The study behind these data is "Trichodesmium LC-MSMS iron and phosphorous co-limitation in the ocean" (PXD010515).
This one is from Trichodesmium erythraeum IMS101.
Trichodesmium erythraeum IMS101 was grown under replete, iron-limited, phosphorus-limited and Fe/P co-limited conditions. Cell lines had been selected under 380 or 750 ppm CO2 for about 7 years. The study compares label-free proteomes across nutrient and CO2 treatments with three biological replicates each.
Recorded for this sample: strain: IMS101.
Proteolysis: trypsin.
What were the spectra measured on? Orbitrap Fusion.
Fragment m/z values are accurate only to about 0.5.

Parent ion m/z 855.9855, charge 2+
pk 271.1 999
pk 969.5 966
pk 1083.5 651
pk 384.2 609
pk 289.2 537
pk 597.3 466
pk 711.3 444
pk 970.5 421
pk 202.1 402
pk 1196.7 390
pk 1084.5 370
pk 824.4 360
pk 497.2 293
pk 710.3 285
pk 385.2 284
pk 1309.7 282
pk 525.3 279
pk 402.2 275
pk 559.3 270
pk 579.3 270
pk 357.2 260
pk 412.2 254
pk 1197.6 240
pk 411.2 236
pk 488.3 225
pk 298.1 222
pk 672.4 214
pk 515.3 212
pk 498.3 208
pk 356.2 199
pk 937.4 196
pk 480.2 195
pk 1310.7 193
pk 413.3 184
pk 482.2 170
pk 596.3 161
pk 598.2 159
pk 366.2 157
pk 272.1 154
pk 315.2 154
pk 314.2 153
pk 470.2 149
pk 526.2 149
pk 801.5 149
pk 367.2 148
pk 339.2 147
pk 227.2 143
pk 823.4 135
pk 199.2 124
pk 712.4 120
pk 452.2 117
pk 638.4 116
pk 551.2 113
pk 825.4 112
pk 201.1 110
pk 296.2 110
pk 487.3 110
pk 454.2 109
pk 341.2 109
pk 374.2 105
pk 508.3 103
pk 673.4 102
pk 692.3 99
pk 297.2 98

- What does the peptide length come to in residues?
  16 residues.

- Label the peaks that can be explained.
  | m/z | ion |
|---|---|
| 202.1 | b2 |
| 271.1 | b3-H2O |
| 289.2 | b3 |
| 356.2 | y3-NH3 |
| 374.2 | a4 |
| 384.2 | b4-H2O |
| 402.2 | b4 |
| 470.2 | y4-H2O |
| 487.3 | a5 |
| 488.3 | y4 |
| 497.2 | b5-H2O |
| 515.3 | b5 |
| 559.3 | y5 |
| 672.4 | y6 |
| 673.4 | y6 isotope |
| 801.5 | y7 |
| 969.5 | y9 |
| 970.5 | y9 isotope |
| 1083.5 | y10 |
| 1084.5 | y10 isotope |
| 1196.7 | y11 |
| 1197.6 | y11 isotope |
| 1309.7 | y12 |
| 1310.7 | y12 isotope |

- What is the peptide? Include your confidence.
  * SNSILINPAELADLIK [0.99]

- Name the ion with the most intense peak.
  m/z 271.1: b3-H2O, the first 3 residues (SNS), charge 1+ after loss of water.

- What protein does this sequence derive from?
  thiosulfate sulfurtransferase (Tery_4532, Q10W62), residues 16 to 31.

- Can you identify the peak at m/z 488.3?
  m/z 488.3 is y4: the last 4 residues (DLIK), charge 1+.

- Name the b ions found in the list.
  b2, b3, b4 and b5.